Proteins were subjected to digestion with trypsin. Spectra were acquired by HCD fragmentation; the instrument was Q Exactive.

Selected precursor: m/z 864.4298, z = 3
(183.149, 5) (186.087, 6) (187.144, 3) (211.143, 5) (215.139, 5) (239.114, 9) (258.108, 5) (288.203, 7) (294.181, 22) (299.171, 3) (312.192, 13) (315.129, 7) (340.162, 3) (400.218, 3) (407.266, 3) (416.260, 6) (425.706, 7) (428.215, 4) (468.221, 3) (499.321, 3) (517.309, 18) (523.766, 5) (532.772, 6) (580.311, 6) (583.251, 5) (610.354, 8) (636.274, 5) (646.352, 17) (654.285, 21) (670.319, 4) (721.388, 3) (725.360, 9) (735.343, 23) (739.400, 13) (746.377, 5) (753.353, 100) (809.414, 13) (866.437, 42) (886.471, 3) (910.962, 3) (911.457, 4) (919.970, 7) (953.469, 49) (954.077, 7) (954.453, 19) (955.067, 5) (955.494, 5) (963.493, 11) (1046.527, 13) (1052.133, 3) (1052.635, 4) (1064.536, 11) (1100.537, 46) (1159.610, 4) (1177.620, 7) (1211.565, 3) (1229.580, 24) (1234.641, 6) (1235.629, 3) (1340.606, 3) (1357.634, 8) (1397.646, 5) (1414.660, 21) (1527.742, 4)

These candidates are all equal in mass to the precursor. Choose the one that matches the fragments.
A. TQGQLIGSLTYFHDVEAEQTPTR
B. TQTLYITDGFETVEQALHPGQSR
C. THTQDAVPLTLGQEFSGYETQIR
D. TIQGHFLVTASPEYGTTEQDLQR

Best fit: C
b and y ions with a match: 0 for A, 0 for B, 26 for C and 5 for D.

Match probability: 99%
Peaks accounted for:
183.149 int(PL-CO)
186.087 int(GQ)
187.144 int(LT-CO)
211.143 int(PL)
215.139 int(LT)
239.114 b2
258.108 int(QE)
288.203 y2
294.181 int(PLT-H2O)
299.171 int(LGQ)
312.192 int(PLT)
315.129 int(QDA)
340.162 b3
400.218 int(TLGQ)
416.260 y3
425.706 b8++
428.215 int(LGQE)
468.221 b4
517.309 y4
523.766 b10-H2O++
532.772 b10++
580.311 b11-H2O++
583.251 b5
610.354 int(PLTLGQ)
636.274 b6-H2O
646.352 y5
654.285 b6
670.319 y11-H2O++
725.360 a7
735.343 b7-H2O
746.377 b14++
753.353 b7
809.414 y6
866.437 y7
910.962 y16-H2O++
911.457 y16-NH3++
919.970 y16++
953.469 y8
963.493 b9
1046.527 b10-H2O
1064.536 b10
1100.537 y9
1159.610 b11-H2O
1177.620 b11
1211.565 y10-H2O
1229.580 y10
1234.641 b12
1340.606 y11-NH3
1357.634 y11
1397.646 y12-NH3
1414.660 y12
1527.742 y13